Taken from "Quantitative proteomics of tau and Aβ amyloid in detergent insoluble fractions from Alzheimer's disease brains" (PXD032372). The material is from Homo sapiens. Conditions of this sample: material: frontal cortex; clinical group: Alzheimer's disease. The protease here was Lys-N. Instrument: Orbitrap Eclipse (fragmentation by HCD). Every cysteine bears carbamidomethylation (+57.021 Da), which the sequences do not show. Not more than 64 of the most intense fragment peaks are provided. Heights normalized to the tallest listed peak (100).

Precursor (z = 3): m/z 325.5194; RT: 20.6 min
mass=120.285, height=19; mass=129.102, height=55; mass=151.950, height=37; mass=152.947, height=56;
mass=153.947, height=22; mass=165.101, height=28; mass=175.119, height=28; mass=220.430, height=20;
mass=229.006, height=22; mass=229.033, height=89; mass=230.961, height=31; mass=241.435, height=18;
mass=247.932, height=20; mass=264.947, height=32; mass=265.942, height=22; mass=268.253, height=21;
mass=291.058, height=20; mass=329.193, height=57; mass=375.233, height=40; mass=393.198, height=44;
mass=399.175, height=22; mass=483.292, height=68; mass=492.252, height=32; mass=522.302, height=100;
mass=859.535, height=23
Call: KPSGLVM(ox)AR
Confidence in the match: 0.90
Not ruled out: none close
Calculated monoisotopic mass: 973.5379 Da; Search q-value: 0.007; Taxon: Homo sapiens; Residues the ladder does not order: K1-L5, M7-A8
Fragment annotation: [(175.119, "y1"), (329.193, "y3-CH4SO"), (393.198, "y3"), (483.292, "b5"), (492.252, "y4")]